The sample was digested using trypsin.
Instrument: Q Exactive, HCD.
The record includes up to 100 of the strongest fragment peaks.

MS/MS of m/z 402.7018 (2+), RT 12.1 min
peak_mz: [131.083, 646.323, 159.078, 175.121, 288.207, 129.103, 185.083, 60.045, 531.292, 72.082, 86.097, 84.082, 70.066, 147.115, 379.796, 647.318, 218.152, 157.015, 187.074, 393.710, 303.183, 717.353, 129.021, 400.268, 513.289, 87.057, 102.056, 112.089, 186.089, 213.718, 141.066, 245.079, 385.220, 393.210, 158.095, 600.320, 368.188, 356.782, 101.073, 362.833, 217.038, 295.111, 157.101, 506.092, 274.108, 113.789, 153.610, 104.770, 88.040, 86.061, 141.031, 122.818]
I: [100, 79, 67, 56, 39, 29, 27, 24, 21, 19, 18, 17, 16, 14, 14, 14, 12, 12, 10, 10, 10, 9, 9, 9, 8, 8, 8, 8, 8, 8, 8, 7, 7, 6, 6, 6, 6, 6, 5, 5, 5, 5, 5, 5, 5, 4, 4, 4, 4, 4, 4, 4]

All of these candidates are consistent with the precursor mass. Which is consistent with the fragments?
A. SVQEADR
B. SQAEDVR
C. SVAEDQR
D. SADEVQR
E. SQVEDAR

D - SADEVQR. The number of matched b and y ions is 2 for A, 2 for B, 3 for C, 7 for D and 2 for E.

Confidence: high, 95%
Assigned peaks: [(60.045, "a1"), (72.082, "imm V"), (88.040, "imm D"), (101.073, "imm Q"), (102.056, "imm E"), (112.089, "imm R-NH3"), (131.083, "a2"), (141.066, "b2-H2O"), (158.095, "y1-NH3"), (159.078, "b2"), (175.121, "y1"), (187.074, "AD internal"), (245.079, "DE internal"), (274.108, "b3"), (303.183, "y2"), (385.220, "y3-NH3"), (513.289, "y4-H2O"), (531.292, "y4"), (646.323, "y5"), (717.353, "y6")]